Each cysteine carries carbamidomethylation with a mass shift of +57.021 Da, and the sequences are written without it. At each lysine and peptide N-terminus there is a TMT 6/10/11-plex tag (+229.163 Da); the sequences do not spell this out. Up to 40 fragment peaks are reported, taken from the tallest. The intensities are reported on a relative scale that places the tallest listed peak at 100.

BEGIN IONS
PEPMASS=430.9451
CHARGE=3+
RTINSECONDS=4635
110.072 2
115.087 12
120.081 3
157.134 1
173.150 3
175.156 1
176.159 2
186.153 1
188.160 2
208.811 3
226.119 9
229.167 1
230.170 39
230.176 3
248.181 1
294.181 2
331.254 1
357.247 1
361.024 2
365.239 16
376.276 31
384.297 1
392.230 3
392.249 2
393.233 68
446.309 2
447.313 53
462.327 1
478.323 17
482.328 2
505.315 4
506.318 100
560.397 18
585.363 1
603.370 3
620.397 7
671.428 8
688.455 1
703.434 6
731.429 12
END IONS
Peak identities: y1 = 376.276 | y2 = 447.313 | y3 = 560.397 | y4 = 688.455 | b1 = 393.233 | b2 = 506.318 | b3 = 603.370 | b4 = 731.429 | y4-NH3 = 671.428 | b3-H2O = 585.363 | a1 = 365.239 | a2 = 478.323 | a4 = 703.434 | int. PQ = 226.119 | whole tag = 230.170
Top hit: YLPQLAK, 50%; YIPQLAK, 50%

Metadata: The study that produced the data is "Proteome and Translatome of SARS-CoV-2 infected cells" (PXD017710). The biological material was derived from Homo sapiens. Methanol/chloroform precipitation, urea lysis, LysC/trypsin digestion, C18 SepPak desalting, TMT labelling, pooling, high-pH reversed-phase fractionation (8 fractions); Q Exactive HF. Enzymatic digestion was performed using trypsin. Mass spectrometer: Q Exactive HF. Fragmentation method: HCD.